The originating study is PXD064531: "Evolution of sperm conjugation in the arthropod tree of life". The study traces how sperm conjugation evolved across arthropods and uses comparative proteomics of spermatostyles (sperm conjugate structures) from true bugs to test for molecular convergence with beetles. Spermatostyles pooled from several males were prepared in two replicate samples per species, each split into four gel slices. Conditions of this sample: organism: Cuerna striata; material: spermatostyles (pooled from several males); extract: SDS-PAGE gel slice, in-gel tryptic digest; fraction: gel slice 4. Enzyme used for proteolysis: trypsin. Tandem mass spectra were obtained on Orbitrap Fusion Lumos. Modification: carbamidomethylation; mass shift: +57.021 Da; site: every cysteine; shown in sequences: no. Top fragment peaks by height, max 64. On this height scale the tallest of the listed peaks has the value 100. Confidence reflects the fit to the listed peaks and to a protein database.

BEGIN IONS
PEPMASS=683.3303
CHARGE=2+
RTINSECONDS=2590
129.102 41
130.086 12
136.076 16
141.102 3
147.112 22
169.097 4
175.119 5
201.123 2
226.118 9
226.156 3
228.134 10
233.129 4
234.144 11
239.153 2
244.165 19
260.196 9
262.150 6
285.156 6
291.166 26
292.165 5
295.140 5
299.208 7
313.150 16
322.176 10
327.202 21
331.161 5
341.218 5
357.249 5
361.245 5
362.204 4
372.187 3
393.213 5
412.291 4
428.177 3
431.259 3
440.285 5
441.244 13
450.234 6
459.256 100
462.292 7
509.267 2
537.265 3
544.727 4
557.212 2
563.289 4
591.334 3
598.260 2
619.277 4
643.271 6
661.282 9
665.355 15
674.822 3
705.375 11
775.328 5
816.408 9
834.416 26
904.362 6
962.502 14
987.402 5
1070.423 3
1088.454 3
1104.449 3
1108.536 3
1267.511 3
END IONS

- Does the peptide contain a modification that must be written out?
  Yes. On the peptide: cyclisation to pyroglutamate on the N-terminus.

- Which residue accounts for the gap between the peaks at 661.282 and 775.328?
  Measured gap 114.046 versus residue mass 114.043: a match to asparagine (N).

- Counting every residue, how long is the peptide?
  11 residues long.

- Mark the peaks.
  147.112: y1; 260.196: y2; 361.245: y3; 462.292: y4; 591.334: y5; 705.375: y6; 834.416: y7; 962.502: y8; 563.289: y9^2; 661.282: b5; 775.328: b6; 904.362: b7; 129.102: y1-H2O; 130.086: y1-NH3; 816.408: y7-H2O; 1108.536: y9-NH3; 643.271: b5-H2O; 987.402: b8-H2O; 1088.454: b9-H2O; 544.727: b9-H2O^2; 674.822: precursor-NH3^2; 372.187: internal KEN; 136.076: Imm-Y

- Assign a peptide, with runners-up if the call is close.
  [Gln->pyro-Glu]-QEYKENETTLK
Match confidence: 99%

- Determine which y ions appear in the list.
  y1, y2, y3, y4, y5, y6, y7, y8 and y9.

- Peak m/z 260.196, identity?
  The ion at m/z 260.196 is y2, corresponding to the last 2 residues (LK), charge 1+.

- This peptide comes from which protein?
  Proteasome subunit alpha type (g.11720, A0A1B6GUW9, Cuerna arida), residues 177 to 187; the same sequence is also encoded elsewhere (other genes: 1).